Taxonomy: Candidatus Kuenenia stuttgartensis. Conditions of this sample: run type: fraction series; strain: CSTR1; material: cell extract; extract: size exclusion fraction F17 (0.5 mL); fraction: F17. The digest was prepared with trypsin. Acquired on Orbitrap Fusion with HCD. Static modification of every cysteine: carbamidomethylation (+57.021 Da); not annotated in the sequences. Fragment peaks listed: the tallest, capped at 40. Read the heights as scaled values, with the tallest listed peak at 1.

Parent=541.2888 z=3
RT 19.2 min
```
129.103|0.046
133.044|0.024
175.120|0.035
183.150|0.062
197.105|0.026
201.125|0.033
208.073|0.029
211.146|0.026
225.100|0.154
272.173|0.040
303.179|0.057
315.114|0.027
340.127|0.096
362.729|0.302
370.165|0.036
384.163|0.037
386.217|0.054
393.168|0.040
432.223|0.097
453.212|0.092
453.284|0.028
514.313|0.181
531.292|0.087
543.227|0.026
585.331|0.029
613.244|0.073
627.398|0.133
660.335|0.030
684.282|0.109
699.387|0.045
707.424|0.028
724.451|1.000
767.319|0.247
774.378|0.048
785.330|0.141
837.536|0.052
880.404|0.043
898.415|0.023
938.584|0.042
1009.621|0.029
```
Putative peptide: SHDICATIPLKNPR - near certain
Chemical formula: C69H116N22O21S | Calculated mass: 1620.8406 Da | Precursor mass error: +2.4 ppm | Intensity explained: 86% | Protein match: Putative tetracenomycin polyketide synthesis 8-O-methyltransferase (tcmO, Q1Q4M5) | Stretches of unproven order: S1-H2
Interpreted peaks:
  724.451 y6
  362.729 y6 2+
  767.319 b7-H2O
  514.313 y4
  225.100 b2
  785.330 b7
  627.398 y5
  684.282 b6
  340.127 b3
  453.212 b4
  613.244 b5
  183.150 internal IP-CO
  386.217 y3
  837.536 y7
  699.387 y12 2+
  880.404 b8-H2O
  938.584 y8
  393.168 b7 2+
  272.173 y2
  384.163 b7-H2O 2+
  175.120 y1
  585.331 y10 2+
  1009.621 y9
  453.284 internal PLKN
  707.424 y6-NH3
  197.105 a2
  211.146 internal IP
  133.044 immonium C(cam)
  898.415 b8